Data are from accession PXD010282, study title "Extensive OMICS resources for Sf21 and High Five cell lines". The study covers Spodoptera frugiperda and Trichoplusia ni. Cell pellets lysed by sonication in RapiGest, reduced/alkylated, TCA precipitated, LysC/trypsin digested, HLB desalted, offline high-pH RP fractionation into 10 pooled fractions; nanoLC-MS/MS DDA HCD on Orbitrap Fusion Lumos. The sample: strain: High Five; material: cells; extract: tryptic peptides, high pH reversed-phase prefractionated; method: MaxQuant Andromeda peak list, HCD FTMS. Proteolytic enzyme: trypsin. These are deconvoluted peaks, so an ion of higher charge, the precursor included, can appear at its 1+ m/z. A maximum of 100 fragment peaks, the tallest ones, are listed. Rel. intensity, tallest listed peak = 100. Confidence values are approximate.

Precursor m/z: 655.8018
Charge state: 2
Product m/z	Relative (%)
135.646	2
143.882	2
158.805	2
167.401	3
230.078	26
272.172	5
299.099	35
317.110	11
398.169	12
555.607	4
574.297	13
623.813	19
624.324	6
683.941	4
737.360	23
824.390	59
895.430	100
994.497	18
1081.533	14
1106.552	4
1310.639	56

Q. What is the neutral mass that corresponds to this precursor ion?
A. 1309.589 Da, found by subtracting 1.00728 from the m/z and multiplying the difference by 2.

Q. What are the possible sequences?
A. NDSVASYSSQPR
Estimated confidence: very strong

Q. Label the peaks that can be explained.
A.
895.430  y8
824.390  y7
299.099  b3-18
230.078  b2
737.360  y6
994.497  y9
1081.533  y10
574.297  y5
398.169  b4-18
317.110  b3
272.172  y2

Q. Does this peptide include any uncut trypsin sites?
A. None present.

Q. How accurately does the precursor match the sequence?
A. The error is -0.6 ppm relative to the theoretical m/z of 655.8022.